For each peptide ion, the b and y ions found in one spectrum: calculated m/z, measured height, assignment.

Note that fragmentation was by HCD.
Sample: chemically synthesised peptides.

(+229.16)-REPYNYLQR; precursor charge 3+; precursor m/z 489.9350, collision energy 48
175.119: 100 y1
193.639: 62 b1 2+
258.161: 16 b2 2+
303.178: 29 y2
306.687: 12 b3 2+
386.271: 12 b1
388.219: 19 b4 2+
416.262: 35 y3
445.240: 84 b5 2+
515.314: 7 b2
526.772: 9 b6 2+
579.325: 25 y4
583.314: 1 b7 2+
693.368: 21 y5
775.430: 5 b4
856.431: 7 y6
889.473: 15 b5
953.484: 12 y7
1052.536: 2 b6
1082.526: 3 y8

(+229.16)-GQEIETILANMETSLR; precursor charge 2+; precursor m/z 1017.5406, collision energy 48
175.119: 72 y1
287.192: 57 b1
288.203: 13 y2
375.235: 11 y3
415.250: 59 b2
476.283: 21 y4
544.293: 100 b3
605.325: 2 y5
657.377: 32 b4
736.366: 3 y6
786.419: 39 b5
850.409: 2 y7
887.467: 28 b6
921.446: 2 y8
1000.551: 8 b7
1034.530: 2 y9
1113.635: 2 b8
1147.614: 1 y10

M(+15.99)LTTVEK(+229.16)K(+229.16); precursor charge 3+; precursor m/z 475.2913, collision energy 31
261.127: 16 b2
362.174: 4 b3
367.270: 8 y2 2+
376.276: 12 y1
431.792: 23 y3 2+
481.326: 22 y4 2+
531.850: 47 y5 2+
582.374: 100 y6 2+
638.916: 12 y7 2+

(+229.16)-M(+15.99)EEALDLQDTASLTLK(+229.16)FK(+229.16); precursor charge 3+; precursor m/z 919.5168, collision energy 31
376.276: 67 y1
523.344: 50 y2
547.871: 33 y5 2+
604.413: 17 y6 2+
635.291: 17 b3
647.929: 33 y7 2+
683.447: 17 y8 2+
733.971: 100 y9 2+
791.484: 17 y10 2+
819.412: 33 b5
855.514: 33 y11 2+
880.602: 50 y3
912.056: 67 y12 2+
934.439: 67 b6
969.569: 33 y13 2+
993.686: 33 y4
1026.111: 17 y14 2+
1047.523: 33 b7
1061.630: 33 y15 2+
1094.734: 50 y5
1117.603: 33 b16 2+
1126.151: 17 y16 2+
1190.672: 33 y17 2+
1191.137: 33 b17 2+
1290.609: 33 b9
1294.850: 17 y7

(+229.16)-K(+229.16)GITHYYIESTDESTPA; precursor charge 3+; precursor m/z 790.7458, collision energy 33
187.108: 100 y2
288.155: 6 y3
379.270: 1 b3 2+
429.794: 2 b4 2+
498.324: 23 b5 2+
579.855: 34 b6 2+
587.428: 2 b1
661.387: 53 b7 2+
717.929: 34 b8 2+
757.534: 3 b3
782.450: 44 b9 2+
825.966: 11 b10 2+
876.490: 4 b11 2+
934.004: 31 b12 2+
995.640: 4 b5
998.525: 15 b13 2+
1042.041: 5 b14 2+
1092.565: 2 b15 2+
1158.703: 3 b6
1321.767: 1 b7

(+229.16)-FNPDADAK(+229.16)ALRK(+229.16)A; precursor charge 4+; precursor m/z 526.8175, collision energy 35
377.239: 8 b1
382.269: 4 y6 3+
405.948: 100 y7 3+
447.313: 4 y2
467.970: 80 y9 3+
491.282: 24 b2
538.663: 8 y11 3+
576.677: 8 y12 3+
659.364: 4 b8 2+
701.451: 4 y9 2+
703.361: 28 b4
807.491: 4 y11 2+
889.425: 16 b6

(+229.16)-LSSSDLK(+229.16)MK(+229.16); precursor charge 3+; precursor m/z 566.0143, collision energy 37
343.254: 26 b1
376.276: 22 y1
430.286: 10 b2
432.791: 9 y3 2+
489.333: 100 y4 2+
507.316: 22 y2
517.318: 5 b3
546.846: 3 y5 2+
590.362: 5 y6 2+
595.363: 14 b7 2+
604.350: 3 b4
633.878: 9 y7 2+
660.883: 7 b8 2+
677.394: 47 y8 2+
719.377: 60 b5
832.461: 7 b6
864.574: 3 y3
977.658: 2 y4
1092.685: 2 y5
1353.781: 2 y8